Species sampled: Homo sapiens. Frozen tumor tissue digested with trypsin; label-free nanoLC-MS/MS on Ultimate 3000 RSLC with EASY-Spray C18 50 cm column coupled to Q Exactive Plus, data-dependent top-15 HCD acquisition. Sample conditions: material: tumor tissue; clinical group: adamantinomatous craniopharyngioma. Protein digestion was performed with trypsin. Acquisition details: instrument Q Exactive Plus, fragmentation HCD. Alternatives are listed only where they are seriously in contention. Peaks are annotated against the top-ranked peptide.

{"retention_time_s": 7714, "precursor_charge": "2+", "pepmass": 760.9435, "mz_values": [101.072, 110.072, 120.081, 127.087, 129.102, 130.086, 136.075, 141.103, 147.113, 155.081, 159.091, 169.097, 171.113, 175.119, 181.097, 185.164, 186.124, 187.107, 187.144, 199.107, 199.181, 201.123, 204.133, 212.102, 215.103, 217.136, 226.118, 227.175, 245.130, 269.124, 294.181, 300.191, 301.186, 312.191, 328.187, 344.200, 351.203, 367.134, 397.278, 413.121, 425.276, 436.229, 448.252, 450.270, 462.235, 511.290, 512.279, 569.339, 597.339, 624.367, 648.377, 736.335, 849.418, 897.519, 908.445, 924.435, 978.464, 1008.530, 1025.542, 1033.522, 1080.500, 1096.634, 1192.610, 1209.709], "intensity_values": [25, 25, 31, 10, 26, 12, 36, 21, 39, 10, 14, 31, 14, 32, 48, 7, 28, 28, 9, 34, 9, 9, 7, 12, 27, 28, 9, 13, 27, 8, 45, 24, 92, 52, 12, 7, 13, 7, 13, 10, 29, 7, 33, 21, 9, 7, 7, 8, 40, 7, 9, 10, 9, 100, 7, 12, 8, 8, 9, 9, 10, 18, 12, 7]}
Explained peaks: immonium Q (101.072) | immonium F (120.081) | PG-28 internal (127.087) | y1-18 (129.102) | y1-17 (130.086) | y1 (147.113) | PG internal (155.081) | a2 (171.113) | b2-18 (181.097) | y2-18 (186.124) | y2-17 (187.107) | b2 (199.107) | LL-28 internal (199.181) | y2 (204.133) | QP internal (226.118) | LL internal (227.175) | FP internal (245.130) | b3-18 (294.181) | y3 (301.186) | b3 (312.191) | PGPV internal (351.203) | a4 (397.278) | b4 (425.276) | y4 (448.252) | PGPVV internal (450.270) | PGPVVF internal (597.339) | b6 (624.367) | y9 (897.519)
Best hit: PTLLAQPGPVVFPGK
Assignment confidence: 99%
Formula: C73H117N17O18; Mass error: -2.5 ppm; Residues whose order the peaks leave open: P1-T2, A5-Q6, P7-V11